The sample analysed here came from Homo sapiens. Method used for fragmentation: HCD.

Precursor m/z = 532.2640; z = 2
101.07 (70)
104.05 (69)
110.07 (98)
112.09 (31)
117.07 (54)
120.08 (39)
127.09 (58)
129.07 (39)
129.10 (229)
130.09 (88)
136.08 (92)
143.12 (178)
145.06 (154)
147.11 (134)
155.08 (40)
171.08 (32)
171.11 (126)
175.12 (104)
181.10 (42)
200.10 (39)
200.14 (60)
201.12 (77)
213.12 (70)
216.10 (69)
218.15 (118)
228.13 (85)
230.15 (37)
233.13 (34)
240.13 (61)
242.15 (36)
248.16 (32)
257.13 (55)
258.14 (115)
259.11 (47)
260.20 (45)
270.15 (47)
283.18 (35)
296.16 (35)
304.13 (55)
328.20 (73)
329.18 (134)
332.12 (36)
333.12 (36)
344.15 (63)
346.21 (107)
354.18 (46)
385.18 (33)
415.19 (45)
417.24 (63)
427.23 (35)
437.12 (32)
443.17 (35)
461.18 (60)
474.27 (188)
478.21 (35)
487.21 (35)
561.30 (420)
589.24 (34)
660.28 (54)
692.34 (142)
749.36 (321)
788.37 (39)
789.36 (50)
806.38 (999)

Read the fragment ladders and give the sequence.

Precursor neutral mass is 1062.513 Da (m/z 532.2640, charge state 2+).

y ladder, starting at 19.018 for water plus a proton, read from the C-terminus:
y1 147.11: +128.09 = K
y2 218.15: +71.04 = A
y3 346.21: +128.06 = Q
y4 417.24: +71.03 = A
y5 474.27: +57.03 = G
y6 561.30: +87.03 = S
y7 692.34: +131.04 = M
y8 749.36: +57.02 = G
y9 806.38: +57.02 = G
Remainder from the last y ion to MH+: 257.14 = a gap that fits E + K, or R + T (order open)

b-ion ladder, read starting at the N-terminus, from a single proton (1.007):
b2 145.06: +144.05 = a gap that fits G + S (order open)
b3 258.14: +113.08 = L/I

That gives (144.05 Da)LGGMSGAQAK; these steps do not settle the rest. L = Leu or Ile.

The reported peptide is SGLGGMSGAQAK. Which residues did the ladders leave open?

SG accounts for the 144.05 gap (calc. 144.053).
The whole peptide comes to 1062.513 Da, against 1062.513 measured.

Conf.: firm, 99%
What each peak is: 101.07 (immonium Q), 104.05 (immonium M), 117.07 (a2), 129.07 (internal GA), 129.10 (y1-H2O), 130.09 (y1-NH3), 143.12 (internal GL-CO), 145.06 (b2), 147.11 (y1), 171.11 (internal GL), 200.10 (internal AQ), 200.14 (y2-H2O), 201.12 (y2-NH3), 216.10 (internal SGA), 218.15 (y2), 228.13 (internal GLG), 230.15 (a3), 240.13 (b3-H2O), 257.13 (internal GAQ), 258.14 (b3), 328.20 (y3-H2O), 329.18 (y3-NH3), 333.12 (internal GGMS), 344.15 (internal SGAQ), 346.21 (y3), 354.18 (b5-H2O), 417.24 (y4), 474.27 (y5), 561.30 (y6), 692.34 (y7), 749.36 (y8), 788.37 (y9-H2O), 789.36 (y9-NH3), 806.38 (y9)